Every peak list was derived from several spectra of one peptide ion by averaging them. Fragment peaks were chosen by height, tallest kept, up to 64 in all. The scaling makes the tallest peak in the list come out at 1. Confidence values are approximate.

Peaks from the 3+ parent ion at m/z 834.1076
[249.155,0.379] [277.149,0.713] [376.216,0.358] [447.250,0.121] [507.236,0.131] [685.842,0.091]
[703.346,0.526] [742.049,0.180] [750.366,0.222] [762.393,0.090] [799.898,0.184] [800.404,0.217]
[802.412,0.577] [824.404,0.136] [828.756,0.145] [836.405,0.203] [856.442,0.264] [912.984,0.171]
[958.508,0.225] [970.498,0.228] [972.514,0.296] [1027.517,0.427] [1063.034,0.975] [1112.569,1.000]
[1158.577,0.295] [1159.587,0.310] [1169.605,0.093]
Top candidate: YLVANDLLVEFHQPVQEETKK
Assignment confidence: high, 99%
Next best: none found
Mods: none | Elemental formula: C114H178N28O35
Peak identities: 762.39 is y(6), 958.51 is y(8), 685.84 is y(11)^2, 750.37 is y(12)^2, 799.90 is y(13)^2, 856.44 is y(14)^2, 912.98 is y(15)^2, 970.50 is y(16)^2, 1027.52 is y(17)^2, 1112.57 is y(19)^2, 742.05 is y(19)^3, 277.15 is b(2), 376.22 is b(3), 447.25 is b(4), 1063.03 is b(18)^2, 249.16 is a(2), 800.40 is y(13)^2+i

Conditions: Sample species: Zea mays. Peptide fragmentation: CID.